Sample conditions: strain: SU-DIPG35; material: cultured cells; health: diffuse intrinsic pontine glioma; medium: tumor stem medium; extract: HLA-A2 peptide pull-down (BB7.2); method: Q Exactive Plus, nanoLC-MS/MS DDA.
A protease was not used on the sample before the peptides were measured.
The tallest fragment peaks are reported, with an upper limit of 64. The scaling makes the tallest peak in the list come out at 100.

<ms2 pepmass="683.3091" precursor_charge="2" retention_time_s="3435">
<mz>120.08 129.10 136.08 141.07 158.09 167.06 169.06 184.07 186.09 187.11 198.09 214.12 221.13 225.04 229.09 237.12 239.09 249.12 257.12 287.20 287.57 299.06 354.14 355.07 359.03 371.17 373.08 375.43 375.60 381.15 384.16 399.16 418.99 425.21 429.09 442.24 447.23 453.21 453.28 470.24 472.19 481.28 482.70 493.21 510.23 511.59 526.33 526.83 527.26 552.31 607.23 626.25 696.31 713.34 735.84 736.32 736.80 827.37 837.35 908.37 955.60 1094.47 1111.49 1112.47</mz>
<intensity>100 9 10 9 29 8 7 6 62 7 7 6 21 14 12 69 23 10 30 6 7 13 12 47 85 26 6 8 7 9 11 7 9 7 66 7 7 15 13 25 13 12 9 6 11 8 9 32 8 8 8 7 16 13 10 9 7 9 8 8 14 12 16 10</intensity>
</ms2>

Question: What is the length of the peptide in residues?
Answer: 13 amino acid residues.

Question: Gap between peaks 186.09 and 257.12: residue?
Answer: The step is 71.03; alanine (A) has residue mass 71.04 and matches it.

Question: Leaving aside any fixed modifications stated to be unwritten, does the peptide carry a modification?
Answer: No, nothing to report.

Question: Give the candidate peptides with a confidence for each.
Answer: {"NAANVGWNNSTFA": "confident"}

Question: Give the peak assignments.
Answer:
ion	m/z
y2	237.12
b2	186.09
b3	257.12
a2	158.09
b4	371.17
b5	470.24
b7-17	696.31
b11-18	1111.49
b5-17	453.21
b7	713.34
internal GWNN	472.19
b4-17	354.14
b6-17	510.23
b11-17	1112.47
b6	527.26
b2-17	169.06
a5	442.24

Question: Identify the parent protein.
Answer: Macrophage migration inhibitory factor (MIF, P14174), residues 103 to 115.

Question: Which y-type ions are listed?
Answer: y2.

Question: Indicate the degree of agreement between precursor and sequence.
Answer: Computed m/z 683.3127, giving -5.3 ppm error.

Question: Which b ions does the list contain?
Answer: b2, b3, b4, b5, b6 and b7.